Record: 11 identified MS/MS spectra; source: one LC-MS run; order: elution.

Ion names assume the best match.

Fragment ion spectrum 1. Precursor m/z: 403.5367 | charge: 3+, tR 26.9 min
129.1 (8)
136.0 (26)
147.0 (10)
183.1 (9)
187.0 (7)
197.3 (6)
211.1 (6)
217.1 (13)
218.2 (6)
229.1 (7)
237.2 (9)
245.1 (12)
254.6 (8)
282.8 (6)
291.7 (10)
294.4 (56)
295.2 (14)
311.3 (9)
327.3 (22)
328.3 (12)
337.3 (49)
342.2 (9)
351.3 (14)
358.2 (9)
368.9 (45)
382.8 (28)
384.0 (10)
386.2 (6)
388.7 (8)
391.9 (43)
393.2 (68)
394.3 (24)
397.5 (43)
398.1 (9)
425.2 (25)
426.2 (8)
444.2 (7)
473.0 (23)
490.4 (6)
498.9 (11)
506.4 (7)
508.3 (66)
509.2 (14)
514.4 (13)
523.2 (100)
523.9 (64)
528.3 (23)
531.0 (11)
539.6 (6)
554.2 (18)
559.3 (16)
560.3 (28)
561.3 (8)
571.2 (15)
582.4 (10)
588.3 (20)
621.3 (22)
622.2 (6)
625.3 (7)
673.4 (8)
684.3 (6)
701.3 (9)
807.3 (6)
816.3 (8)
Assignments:
* 136.0 = Y immonium
* 147.0 = y1
* 197.3 = y3++
* 237.2 = b4++ or a2
* 254.6 = y4++
* 294.4 = y2 or b5++
* 311.3 = y5++
* 342.2 = b6-H2O++
* 351.3 = b6++
* 368.9 = y6++
* 393.2 = y3
* 394.3 = y3 isotope
* 397.5 = parent-H2O+++
* 473.0 = y8++
* 508.3 = y4
* 509.2 = y4 isotope
* 523.2 = y9++
* 588.3 = b5
* 621.3 = y5
* 622.2 = y5 isotope
* 701.3 = b6
* 807.3 = y7
* 816.3 = b7
Assignment: YTHADLDVFK
Probability: 99%

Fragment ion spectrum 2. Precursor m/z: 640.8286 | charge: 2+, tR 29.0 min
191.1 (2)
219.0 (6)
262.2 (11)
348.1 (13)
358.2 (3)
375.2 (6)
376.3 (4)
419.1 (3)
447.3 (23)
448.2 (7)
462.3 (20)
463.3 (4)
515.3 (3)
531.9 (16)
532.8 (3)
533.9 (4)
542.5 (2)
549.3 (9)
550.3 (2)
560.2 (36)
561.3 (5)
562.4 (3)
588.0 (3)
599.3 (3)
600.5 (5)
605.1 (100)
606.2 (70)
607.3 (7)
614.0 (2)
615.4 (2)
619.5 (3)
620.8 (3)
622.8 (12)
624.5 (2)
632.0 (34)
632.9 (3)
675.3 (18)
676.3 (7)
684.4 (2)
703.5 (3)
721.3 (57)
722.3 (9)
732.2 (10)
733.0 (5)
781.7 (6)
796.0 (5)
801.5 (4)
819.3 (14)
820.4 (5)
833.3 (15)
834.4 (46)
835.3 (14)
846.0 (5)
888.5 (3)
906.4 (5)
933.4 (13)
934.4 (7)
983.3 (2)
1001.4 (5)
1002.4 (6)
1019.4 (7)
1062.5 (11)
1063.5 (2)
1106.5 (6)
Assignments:
* 191.1 = a2
* 219.0 = b2
* 262.2 = y2
* 348.1 = b3
* 358.2 = y3-NH3
* 375.2 = y3
* 419.1 = a4
* 447.3 = b4
* 448.2 = b4 isotope
* 462.3 = y4
* 463.3 = y4 isotope
* 531.9 = y10++
* 549.3 = y5
* 550.3 = y5 isotope
* 560.2 = b5
* 561.3 = b5 isotope
* 605.1 = y11++
* 606.2 = y6
* 607.3 = y6 isotope
* 632.0 = parent-H2O++
* 675.3 = b6
* 676.3 = b6 isotope
* 721.3 = y7
* 722.3 = y7 isotope
* 732.2 = b7
* 733.0 = b7 isotope
* 819.3 = b8
* 820.4 = b8 isotope
* 834.4 = y8
* 835.3 = y8 isotope
* 888.5 = b9-H2O
* 906.4 = b9
* 933.4 = y9
* 934.4 = y9 isotope
* 1001.4 = b10-H2O
* 1019.4 = b10
* 1062.5 = y10
* 1063.5 = y10 isotope
* 1106.5 = b11
Assignment: AFEVIDGSSLSR
Probability: 99%

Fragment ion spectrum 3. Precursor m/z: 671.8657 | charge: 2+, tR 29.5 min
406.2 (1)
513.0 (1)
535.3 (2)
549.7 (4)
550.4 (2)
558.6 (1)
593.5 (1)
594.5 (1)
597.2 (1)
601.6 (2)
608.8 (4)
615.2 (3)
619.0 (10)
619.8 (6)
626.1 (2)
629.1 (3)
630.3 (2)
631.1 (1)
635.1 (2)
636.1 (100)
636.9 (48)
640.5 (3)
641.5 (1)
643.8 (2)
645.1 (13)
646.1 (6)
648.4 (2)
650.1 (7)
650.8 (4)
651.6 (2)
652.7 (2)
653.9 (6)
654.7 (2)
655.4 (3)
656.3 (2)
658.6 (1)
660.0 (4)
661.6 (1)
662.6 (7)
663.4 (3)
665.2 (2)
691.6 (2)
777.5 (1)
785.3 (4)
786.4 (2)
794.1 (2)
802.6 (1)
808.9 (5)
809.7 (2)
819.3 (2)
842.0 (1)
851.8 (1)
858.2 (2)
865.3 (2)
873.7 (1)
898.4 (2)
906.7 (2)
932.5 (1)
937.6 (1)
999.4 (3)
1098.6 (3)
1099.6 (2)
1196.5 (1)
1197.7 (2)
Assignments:
* 535.3 = y4
* 785.3 = y6
* 786.4 = y6 isotope
* 898.4 = y7
* 999.4 = y8
* 1098.6 = y9
* 1099.6 = y9 isotope
Assignment: IMVTLLHEMQK
Probability: 90%

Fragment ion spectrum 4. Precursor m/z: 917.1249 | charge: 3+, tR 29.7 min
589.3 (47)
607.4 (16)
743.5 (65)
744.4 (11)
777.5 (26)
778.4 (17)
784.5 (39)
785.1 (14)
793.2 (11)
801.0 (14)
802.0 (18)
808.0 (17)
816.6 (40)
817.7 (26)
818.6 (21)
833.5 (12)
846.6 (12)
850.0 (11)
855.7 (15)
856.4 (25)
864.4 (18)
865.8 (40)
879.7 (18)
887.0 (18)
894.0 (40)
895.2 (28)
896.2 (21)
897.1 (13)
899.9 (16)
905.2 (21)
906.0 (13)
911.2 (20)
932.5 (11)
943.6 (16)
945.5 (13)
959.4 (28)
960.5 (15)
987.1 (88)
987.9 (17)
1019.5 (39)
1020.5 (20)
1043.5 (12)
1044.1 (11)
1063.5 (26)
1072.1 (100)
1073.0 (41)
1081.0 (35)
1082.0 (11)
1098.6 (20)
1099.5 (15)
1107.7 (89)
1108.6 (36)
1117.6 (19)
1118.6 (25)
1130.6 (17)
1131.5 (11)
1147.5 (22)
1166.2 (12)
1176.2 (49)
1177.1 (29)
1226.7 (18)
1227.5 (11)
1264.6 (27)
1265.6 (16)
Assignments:
* 589.3 = y5
* 607.4 = b6
* 743.5 = y14++
* 777.5 = b8
* 778.4 = b8 isotope
* 784.5 = y23+++
* 801.0 = y15++
* 802.0 = b17++
* 833.5 = y7
* 864.4 = b9
* 865.8 = b18++ or y16++
* 894.0 = y17++
* 911.2 = parent-H2O+++
* 932.5 = y8
* 943.6 = y18++
* 959.4 = b20++
* 987.1 = y19++
* 1019.5 = y9
* 1043.5 = y20++
* 1072.1 = y21++
* 1081.0 = b22++
* 1107.7 = y22++
* 1130.6 = b23++
* 1147.5 = y10
* 1166.2 = b24++
* 1176.2 = y23++
* 1226.7 = y24++
* 1264.6 = b13
* 1265.6 = b13 isotope
Assignment: IALTHAGISVGEDGGSHQSVEDVALMR
Probability: 99%

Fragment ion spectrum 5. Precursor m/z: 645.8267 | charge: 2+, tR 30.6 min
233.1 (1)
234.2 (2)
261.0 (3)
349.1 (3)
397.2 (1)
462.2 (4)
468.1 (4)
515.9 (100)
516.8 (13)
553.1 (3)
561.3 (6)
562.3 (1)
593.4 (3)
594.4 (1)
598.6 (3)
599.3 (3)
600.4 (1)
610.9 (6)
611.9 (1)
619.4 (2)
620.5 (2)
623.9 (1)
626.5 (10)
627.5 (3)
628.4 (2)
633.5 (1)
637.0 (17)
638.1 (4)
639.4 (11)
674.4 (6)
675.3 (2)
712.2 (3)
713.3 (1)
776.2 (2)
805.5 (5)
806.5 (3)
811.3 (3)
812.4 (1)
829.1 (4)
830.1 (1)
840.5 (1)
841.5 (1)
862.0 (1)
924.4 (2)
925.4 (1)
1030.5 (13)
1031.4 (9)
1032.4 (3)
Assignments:
* 261.0 = b2
* 349.1 = y3
* 462.2 = y4
* 468.1 = b5-H2O
* 515.9 = y10++
* 561.3 = y5
* 562.3 = y5 isotope
* 599.3 = b6-H2O
* 600.4 = b6-H2O isotope
* 637.0 = parent-H2O++
* 674.4 = y6
* 675.3 = y6 isotope
* 712.2 = b7-H2O
* 713.3 = b7-H2O isotope
* 805.5 = y7
* 806.5 = y7 isotope
* 811.3 = b8-H2O
* 812.4 = b8-H2O isotope
* 1030.5 = y10
* 1031.4 = y10 isotope
Assignment: EMPGAMIVIDSK
Probability: 99%

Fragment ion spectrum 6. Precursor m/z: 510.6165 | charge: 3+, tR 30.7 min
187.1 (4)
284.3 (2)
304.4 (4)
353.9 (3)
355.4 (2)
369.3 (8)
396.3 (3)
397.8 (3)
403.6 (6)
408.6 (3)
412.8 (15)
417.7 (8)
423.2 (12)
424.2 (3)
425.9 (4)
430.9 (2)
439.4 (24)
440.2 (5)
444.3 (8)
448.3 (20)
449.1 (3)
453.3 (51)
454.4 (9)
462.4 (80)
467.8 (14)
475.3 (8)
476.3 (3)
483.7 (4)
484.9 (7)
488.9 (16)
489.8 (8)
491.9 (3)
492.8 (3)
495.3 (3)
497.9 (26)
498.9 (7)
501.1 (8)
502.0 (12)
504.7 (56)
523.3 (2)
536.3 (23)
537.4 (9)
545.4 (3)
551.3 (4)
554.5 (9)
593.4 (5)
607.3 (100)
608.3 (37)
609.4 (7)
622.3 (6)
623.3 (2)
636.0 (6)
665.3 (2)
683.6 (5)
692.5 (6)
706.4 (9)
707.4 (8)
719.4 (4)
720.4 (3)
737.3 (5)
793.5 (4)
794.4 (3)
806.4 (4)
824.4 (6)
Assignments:
* 412.8 = b8++
* 423.2 = y3
* 424.2 = y3 isotope
* 453.3 = b9-H2O++
* 462.4 = b9++
* 488.9 = b10-H2O++
* 497.9 = b10++
* 504.7 = parent-H2O+++
* 536.3 = y4
* 537.4 = y4 isotope
* 551.3 = b5
* 554.5 = b11++
* 607.3 = y5
* 608.3 = y5 isotope
* 622.3 = b6
* 623.3 = b6 isotope
* 706.4 = y6
* 737.3 = b7
* 793.5 = y7
* 824.4 = b8
Assignment: VNHSIADSVALYIK
Probability: 99%

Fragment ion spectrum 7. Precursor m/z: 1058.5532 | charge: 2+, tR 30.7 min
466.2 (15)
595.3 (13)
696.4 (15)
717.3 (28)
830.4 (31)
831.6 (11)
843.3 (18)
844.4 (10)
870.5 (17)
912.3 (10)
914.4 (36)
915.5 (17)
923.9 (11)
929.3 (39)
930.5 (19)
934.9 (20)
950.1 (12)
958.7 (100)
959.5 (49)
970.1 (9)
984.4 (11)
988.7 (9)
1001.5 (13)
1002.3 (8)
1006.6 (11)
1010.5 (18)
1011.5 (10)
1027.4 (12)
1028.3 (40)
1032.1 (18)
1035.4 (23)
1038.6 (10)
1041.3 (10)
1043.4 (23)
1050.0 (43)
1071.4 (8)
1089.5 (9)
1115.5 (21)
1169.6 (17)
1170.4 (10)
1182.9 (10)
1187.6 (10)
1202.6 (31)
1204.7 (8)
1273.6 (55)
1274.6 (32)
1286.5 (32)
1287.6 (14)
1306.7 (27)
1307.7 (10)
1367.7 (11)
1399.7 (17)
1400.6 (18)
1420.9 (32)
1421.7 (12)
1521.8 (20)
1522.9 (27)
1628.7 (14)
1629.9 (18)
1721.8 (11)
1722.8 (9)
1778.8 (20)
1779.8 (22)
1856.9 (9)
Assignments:
* 466.2 = b5
* 595.3 = b6
* 696.4 = b7
* 717.3 = y6
* 830.4 = y7
* 831.6 = y7 isotope
* 843.3 = b8
* 844.4 = b8 isotope
* 912.3 = y8-NH3
* 914.4 = b9
* 915.5 = b9 isotope
* 929.3 = y8
* 930.5 = y8 isotope
* 958.7 = y18++
* 1001.5 = b10
* 1010.5 = y9-H2O
* 1115.5 = y10
* 1187.6 = b12
* 1202.6 = y11
* 1273.6 = y12
* 1274.6 = y12 isotope
* 1286.5 = b13
* 1287.6 = b13 isotope
* 1399.7 = b14
* 1400.6 = b14 isotope
* 1420.9 = y13
* 1421.7 = y13 isotope
* 1521.8 = y14
* 1628.7 = b16
* 1721.8 = y16
* 1722.8 = y16 isotope
* 1778.8 = y17
* 1779.8 = y17 isotope
* 1856.9 = b18
Assignment: TVHGAETFASSVVINDEVIK
Probability: 99%

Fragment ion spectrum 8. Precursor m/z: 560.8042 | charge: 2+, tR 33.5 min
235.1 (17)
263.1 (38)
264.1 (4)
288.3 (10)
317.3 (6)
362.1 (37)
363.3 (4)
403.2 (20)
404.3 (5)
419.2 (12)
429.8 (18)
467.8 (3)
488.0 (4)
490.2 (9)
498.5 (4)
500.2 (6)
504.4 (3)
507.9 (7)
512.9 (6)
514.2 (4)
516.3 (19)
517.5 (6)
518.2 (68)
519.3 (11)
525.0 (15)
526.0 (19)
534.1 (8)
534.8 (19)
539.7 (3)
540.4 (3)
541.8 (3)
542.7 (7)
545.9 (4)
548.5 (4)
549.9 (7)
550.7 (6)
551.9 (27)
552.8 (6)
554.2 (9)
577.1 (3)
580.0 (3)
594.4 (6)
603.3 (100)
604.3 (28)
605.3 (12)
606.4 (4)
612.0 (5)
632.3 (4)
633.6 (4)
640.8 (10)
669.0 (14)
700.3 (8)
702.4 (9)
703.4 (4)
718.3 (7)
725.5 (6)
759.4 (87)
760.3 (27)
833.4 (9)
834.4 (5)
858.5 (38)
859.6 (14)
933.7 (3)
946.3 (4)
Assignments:
* 235.1 = a2
* 263.1 = b2
* 288.3 = y2
* 362.1 = b3
* 363.3 = b3 isotope
* 403.2 = y3
* 404.3 = y3 isotope
* 419.2 = b4
* 429.8 = y8++
* 490.2 = a5
* 500.2 = b5-H2O
* 516.3 = y4
* 517.5 = y4 isotope
* 518.2 = b5
* 519.3 = b5 isotope
* 551.9 = parent-H2O++
* 603.3 = y5
* 604.3 = y5 isotope
* 605.3 = b6
* 606.4 = b6 isotope
* 700.3 = b7-H2O
* 702.4 = y6
* 703.4 = y6 isotope
* 718.3 = b7
* 759.4 = y7
* 760.3 = y7 isotope
* 833.4 = b8
* 834.4 = b8 isotope
* 858.5 = y8
* 859.6 = y8 isotope
Assignment: DFVGVSLDLR
Probability: 99%

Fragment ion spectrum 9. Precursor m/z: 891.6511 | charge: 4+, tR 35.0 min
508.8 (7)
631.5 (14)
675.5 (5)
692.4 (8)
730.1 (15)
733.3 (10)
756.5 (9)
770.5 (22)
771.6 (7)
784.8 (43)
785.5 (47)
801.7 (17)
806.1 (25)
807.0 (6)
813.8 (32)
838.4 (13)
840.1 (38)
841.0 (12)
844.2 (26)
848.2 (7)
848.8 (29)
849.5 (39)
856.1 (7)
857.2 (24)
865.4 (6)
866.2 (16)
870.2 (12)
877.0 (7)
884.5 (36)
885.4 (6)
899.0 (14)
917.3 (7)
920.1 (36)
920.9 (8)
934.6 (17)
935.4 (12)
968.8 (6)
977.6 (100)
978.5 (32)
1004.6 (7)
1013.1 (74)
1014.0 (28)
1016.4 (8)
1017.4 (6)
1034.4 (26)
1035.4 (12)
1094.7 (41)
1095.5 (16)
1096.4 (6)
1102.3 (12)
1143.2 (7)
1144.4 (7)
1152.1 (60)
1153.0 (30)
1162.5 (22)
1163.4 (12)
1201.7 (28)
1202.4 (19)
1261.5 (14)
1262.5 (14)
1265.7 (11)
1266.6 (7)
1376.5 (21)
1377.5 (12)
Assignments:
* 692.4 = y12++
* 730.1 = y20+++
* 733.3 = b7
* 756.5 = y13++
* 770.5 = b14++
* 784.8 = y14++
* 844.2 = y23+++
* 848.2 = b8
* 848.8 = y15++
* 884.5 = y16++
* 899.0 = b17++
* 917.3 = b9-H2O
* 920.1 = y17++
* 934.6 = b18++
* 977.6 = y18++
* 1013.1 = y19++
* 1016.4 = b10-H2O
* 1017.4 = b10-H2O isotope
* 1034.4 = b10
* 1035.4 = b10 isotope
* 1094.7 = y20++
* 1144.4 = b11-H2O
* 1152.1 = y21++
* 1162.5 = b11
* 1163.4 = b11 isotope
* 1201.7 = y22++
* 1261.5 = b12
* 1262.5 = b12 isotope
* 1265.7 = y23++
* 1376.5 = b13
* 1377.5 = b13 isotope
Assignment: FIGGDGWDSVQVDYADAAQGQYFANHYAADSPK
Probability: 90%

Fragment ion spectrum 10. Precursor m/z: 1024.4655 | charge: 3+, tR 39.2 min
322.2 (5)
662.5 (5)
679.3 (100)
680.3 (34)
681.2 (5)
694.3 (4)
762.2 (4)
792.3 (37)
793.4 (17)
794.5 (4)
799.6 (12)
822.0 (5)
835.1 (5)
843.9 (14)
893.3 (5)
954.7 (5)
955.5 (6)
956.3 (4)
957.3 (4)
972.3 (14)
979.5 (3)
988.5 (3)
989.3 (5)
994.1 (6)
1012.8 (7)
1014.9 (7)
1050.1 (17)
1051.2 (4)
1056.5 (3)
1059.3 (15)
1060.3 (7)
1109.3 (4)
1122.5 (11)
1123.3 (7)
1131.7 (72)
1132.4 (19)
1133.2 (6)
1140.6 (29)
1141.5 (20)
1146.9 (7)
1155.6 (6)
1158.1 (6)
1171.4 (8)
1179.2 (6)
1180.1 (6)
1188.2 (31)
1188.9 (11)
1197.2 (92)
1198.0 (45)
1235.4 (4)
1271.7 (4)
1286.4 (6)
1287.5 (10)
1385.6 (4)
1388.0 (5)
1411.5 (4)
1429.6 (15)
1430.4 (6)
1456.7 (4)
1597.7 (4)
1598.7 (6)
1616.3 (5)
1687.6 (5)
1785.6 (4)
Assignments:
* 322.2 = y2
* 679.3 = y5
* 680.3 = y5 isotope
* 762.2 = b8
* 792.3 = y6
* 793.4 = y6 isotope
* 799.6 = b17-H2O++
* 822.0 = y14++
* 843.9 = b18++
* 893.3 = b19++
* 955.5 = y7
* 972.3 = b10
* 1014.9 = y18++
* 1050.1 = b22-H2O++
* 1056.5 = y8
* 1059.3 = b22++
* 1131.7 = b23-H2O++
* 1140.6 = b23++
* 1155.6 = y21++
* 1171.4 = y9
* 1188.2 = b24-H2O++
* 1197.2 = b24++
* 1286.4 = y10
* 1385.6 = y11
* 1411.5 = b15-H2O
* 1429.6 = b15
* 1430.4 = b15 isotope
* 1456.7 = y12
* 1597.7 = b17-H2O
Assignment: GDSASNDDPIADGTLSVAVDDTYLPMEFR
Probability: 99%

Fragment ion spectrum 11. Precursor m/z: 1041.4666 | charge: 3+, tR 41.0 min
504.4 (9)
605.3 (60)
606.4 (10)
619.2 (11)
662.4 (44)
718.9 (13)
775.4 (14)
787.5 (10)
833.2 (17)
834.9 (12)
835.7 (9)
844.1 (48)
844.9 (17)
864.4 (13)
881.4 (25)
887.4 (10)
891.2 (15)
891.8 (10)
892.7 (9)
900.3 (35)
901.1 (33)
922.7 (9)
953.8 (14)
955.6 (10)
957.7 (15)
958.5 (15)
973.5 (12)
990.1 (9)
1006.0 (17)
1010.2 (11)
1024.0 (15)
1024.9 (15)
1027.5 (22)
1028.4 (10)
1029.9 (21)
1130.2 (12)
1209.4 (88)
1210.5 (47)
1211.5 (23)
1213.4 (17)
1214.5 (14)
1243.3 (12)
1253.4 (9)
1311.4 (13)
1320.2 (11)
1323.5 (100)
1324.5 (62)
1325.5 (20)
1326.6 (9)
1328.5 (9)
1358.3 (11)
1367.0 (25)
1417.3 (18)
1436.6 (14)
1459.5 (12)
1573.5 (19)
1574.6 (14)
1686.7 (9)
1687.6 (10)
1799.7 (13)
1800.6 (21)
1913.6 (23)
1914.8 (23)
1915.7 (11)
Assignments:
* 605.3 = y10++
* 619.2 = y5
* 662.4 = y11++
* 718.9 = y12++
* 775.4 = y13++
* 787.5 = b14++
* 833.2 = y14++
* 834.9 = b15-H2O++
* 844.1 = b15++
* 864.4 = b8
* 881.4 = y7
* 900.3 = b16++
* 955.6 = y16++
* 957.7 = b17++
* 1006.0 = b18++
* 1027.5 = b9
* 1028.4 = b9 isotope
* 1130.2 = y19++
* 1209.4 = y10
* 1210.5 = y10 isotope
* 1213.4 = b11
* 1214.5 = b11 isotope
* 1323.5 = y11
* 1324.5 = y11 isotope
* 1417.3 = b25++ or y24-H2O++
* 1436.6 = y12
* 1573.5 = b14
* 1574.6 = b14 isotope
* 1686.7 = b15
* 1687.6 = b15 isotope
* 1799.7 = b16
* 1913.6 = b17
* 1914.8 = b17 isotope
Assignment: DVGTIQSYYDANMDLLNPAC[Carbamidomethyl]DFDLTDR
Probability: 90%

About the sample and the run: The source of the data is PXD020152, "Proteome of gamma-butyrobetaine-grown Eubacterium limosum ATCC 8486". Sample source (organism): Eubacterium limosum. Sample conditions: strain: ATCC 8486; genome: CP019962.1; material: cells; treatment: gamma-butyrobetaine as growth substrate; dose: 50 mM; medium: defined anaerobic low salt medium. The proteins were cleaved with trypsin. Mass spectrometer: Orbitrap Fusion. Expect fragment mass errors of up to 0.5 m/z.